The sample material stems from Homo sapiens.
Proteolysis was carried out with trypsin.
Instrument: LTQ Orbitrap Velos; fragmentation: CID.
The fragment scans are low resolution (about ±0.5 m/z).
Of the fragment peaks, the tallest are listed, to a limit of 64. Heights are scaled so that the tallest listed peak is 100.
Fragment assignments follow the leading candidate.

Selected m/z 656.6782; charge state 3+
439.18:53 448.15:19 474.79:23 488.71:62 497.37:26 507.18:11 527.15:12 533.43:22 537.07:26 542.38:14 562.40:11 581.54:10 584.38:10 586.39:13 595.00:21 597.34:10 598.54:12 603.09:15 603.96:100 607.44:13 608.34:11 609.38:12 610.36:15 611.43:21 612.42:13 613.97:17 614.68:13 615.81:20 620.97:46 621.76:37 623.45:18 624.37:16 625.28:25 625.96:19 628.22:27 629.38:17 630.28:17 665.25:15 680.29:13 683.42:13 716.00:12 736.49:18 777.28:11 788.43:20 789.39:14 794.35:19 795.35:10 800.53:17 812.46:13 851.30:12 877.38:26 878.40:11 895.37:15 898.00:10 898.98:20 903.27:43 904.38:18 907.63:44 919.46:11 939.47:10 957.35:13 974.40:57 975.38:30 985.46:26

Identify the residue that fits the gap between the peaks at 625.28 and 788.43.
It works out to 163.15, which fits tyrosine (Y) (residue mass 163.06).

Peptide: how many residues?
Residue count: 17.

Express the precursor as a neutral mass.
Using (m/z − 1.00728) × 3, the mass is 1967.013 Da.

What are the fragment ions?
{"b8-H2O++": 439.18, "b8++ or b4-H2O": 448.15, "b9-H2O++": 488.71, "y4": 497.37, "b10++": 533.43, "b5 or y9++": 537.07, "y5": 625.28, "b6": 665.25, "b13++": 736.49, "y6": 788.43, "b7": 794.35, "b7 isotope": 795.35, "b14++": 800.53, "b8": 895.37, "y7": 903.27, "y7 isotope": 904.38, "b16++": 907.63, "y8": 974.40, "y8 isotope": 975.38}

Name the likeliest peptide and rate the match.
R[+10.0083]VEAAQETVADYQQTIK[+8.0142], very high

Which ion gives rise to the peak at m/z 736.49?
Peak m/z 736.49 -> b13++: the first 13 residues (RVEAAQETVADYQ), charge 2+.